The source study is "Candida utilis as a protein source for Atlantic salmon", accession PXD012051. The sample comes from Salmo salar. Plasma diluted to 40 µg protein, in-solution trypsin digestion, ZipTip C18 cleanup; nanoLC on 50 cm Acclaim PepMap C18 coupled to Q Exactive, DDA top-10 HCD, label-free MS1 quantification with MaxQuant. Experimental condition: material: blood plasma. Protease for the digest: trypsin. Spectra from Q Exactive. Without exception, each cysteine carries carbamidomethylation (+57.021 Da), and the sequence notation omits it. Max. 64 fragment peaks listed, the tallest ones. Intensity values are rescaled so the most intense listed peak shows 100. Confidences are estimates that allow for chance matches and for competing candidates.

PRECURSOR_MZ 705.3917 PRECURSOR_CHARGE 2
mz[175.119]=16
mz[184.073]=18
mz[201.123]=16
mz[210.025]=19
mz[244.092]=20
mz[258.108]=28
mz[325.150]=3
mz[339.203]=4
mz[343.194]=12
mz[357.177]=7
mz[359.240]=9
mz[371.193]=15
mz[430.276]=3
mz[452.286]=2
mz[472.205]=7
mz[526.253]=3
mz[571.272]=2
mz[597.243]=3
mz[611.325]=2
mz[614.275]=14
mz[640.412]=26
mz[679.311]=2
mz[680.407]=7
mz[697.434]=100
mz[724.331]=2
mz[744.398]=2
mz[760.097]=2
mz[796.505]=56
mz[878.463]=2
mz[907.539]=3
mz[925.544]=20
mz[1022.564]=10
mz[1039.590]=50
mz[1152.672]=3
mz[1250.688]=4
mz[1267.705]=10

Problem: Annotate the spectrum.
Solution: {"697.434": "y7", "796.505": "y8", "1039.590": "y10", "258.108": "b2", "640.412": "y6", "244.092": "internal NE", "925.544": "y9", "175.119": "y1", "371.193": "b3", "614.275": "b5", "343.194": "a3", "1267.705": "y12", "1022.564": "y10-NH3", "359.240": "y3", "472.205": "internal DINE", "357.177": "internal INE", "680.407": "y7-NH3", "339.203": "internal GPLA", "907.539": "y9-H2O", "430.276": "y4", "1152.672": "y11", "597.243": "b5-NH3"}

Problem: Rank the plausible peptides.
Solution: (carb)-VDINEVGPLALAR (85%)